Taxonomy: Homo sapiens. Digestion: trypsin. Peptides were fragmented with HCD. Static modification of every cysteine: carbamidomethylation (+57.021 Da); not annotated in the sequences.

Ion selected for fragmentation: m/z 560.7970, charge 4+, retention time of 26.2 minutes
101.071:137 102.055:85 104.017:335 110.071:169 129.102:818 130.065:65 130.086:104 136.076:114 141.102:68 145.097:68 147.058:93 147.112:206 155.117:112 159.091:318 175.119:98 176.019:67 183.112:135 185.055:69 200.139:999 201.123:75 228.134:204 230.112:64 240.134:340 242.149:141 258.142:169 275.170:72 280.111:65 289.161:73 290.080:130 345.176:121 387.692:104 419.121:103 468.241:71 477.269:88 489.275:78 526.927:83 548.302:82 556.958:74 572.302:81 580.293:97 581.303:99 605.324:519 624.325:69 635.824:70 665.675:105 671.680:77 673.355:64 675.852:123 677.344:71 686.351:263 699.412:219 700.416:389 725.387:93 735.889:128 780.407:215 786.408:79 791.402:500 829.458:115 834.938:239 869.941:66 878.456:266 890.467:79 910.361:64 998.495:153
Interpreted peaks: y1 at 147.11, y2 at 275.17, y4 at 477.27, y5 at 548.30, y6 at 605.32, y7 at 791.40, y8 at 890.47, y11 2+ at 635.82, y12 2+ at 686.35, y13 2+ at 735.89, y14 2+ at 786.41, y15 2+ at 834.94, y15 3+ at 556.96, y16 2+ at 878.46, y18 3+ at 671.68, b2 at 228.13, b5 at 572.30, b12 2+ at 675.85, b13 2+ at 725.39, y1-H2O at 129.10, y1-NH3 at 130.09, y2-NH3 at 258.14, y7-NH3 2+ at 387.69, y12-H2O 2+ at 677.34, y16-NH3 2+ at 869.94, y18-NH3 2+ at 998.50, b4-NH3 at 468.24, a2 at 200.14, internal TV-H2O at 183.11, internal TV at 201.12, internal TQ at 230.11, internal EKS at 345.18, immonium Q at 101.07, immonium E at 102.06, immonium H at 110.07, immonium W at 159.09
Sequence: NIEKSPTVTKDHVWGATTQK
Chance of being right: 99%
Modifications: none
Elemental formula: C98H158N28O32
Error: -0.4 ppm
Protein's organism: Homo sapiens